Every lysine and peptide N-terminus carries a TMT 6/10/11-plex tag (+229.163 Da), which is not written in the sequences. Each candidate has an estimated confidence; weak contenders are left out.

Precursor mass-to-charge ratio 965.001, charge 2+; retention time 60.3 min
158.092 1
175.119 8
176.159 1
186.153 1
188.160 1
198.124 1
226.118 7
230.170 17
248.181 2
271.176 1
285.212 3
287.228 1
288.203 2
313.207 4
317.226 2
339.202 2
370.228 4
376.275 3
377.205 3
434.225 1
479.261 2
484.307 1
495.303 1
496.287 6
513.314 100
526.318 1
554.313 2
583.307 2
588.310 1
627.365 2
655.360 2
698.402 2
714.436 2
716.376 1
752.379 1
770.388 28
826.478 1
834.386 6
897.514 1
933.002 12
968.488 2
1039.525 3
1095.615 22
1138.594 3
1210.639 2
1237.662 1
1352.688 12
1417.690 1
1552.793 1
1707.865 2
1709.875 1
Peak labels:
- 158.09: y1-NH3
- 175.12: y1
- 198.12: int. PQ-CO
- 226.12: int. PQ
- 230.17: whole tag
- 271.18: y2-NH3
- 288.20: y2
- 339.20: int. PQL
- 370.23: b2-CH4SO
- 377.21: b1
- 434.23: b2
- 495.30: y4-H2O
- 496.29: y4-NH3
- 513.31: y4
- 554.31: b4-CH4SO
- 583.31: int. PTAVVD
- 655.36: b5-CH4SO
- 770.39: b6-CH4SO
- 826.48: y7
- 834.39: b6
- 897.51: y8
- 933.00: precursor-CH4SO++
- 968.49: b8-CH4SO
- 1039.53: b9-CH4SO
- 1095.62: y10
- 1138.59: b10-CH4SO
- 1210.64: y11
- 1237.66: b11-CH4SO
- 1352.69: b12-CH4SO
- 1552.79: y15
Candidate: M[Oxidation]GPSTDPTAVVDPQLR
Certainty: near certain
Other possibilities: nothing close
PTMs: oxidation on M1 | Molecular formula: C79[13C]4H138N21[15N]O28S | Bond coverage: 9 of 15 | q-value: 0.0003 | Source protein: GH11762p (Dmel\CG9512, Q9VY05) | Organism: Drosophila melanogaster

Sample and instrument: The sample material stems from Drosophila melanogaster. The digestion used trypsin. MS2 spectra: HCD, acquired on Orbitrap Fusion.